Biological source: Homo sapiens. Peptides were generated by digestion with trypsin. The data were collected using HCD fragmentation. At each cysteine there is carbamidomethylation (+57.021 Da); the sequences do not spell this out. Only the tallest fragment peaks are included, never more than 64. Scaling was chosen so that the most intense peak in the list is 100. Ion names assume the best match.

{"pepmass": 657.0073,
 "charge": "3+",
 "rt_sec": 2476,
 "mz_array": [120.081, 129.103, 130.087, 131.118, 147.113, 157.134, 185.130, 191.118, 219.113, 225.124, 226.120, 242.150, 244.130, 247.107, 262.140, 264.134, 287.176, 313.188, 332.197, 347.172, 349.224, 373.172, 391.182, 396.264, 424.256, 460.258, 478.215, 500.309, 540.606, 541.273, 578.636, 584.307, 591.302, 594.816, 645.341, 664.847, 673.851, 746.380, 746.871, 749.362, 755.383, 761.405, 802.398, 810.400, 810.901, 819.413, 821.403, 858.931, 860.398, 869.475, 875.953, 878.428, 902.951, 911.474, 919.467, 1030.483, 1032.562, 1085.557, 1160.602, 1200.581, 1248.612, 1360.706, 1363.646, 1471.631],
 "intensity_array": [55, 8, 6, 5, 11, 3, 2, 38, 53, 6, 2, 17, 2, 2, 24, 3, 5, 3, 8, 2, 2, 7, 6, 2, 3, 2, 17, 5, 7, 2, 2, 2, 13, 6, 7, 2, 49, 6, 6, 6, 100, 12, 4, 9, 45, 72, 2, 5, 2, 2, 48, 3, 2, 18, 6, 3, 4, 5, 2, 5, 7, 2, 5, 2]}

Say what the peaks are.
147.11: y1 +K; 262.14: y2 +D; 391.18: y3 +E; 478.22: y4 +S; 591.30: y5 +L; 761.41: y7 +GI; 594.82: y11²⁺; 645.34: y12²⁺ +T; 673.85: y13²⁺ +G; 755.38: y14²⁺ +Y; 819.41: y15²⁺ +Q; 875.95: y16²⁺ +I; 584.31: y16³⁺; 911.47: y17²⁺ +A; 219.11: b2 +FA; 332.20: b3 +I; 460.26: b4 +Q; 129.10: y1-H2O; 130.09: y1-NH3; 244.13: y2-H2O; 373.17: y3-H2O; 664.85: y13-H2O²⁺; 746.38: y14-H2O²⁺; 746.87: y14-NH3²⁺; 810.40: y15-H2O²⁺; 810.90: y15-NH3²⁺; 1248.61: b12-NH3; 1360.71: b13-H2O; 902.95: b17-H2O²⁺; 191.12: a2; 157.13: int. AI-CO; 185.13: int. AI; 242.15: int. IQ; 313.19: int. AIQ; 120.08: imm. F

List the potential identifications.
FAIQYGTGRVDGILSEDK
Confidence: almost certain, 99%
Next best: none close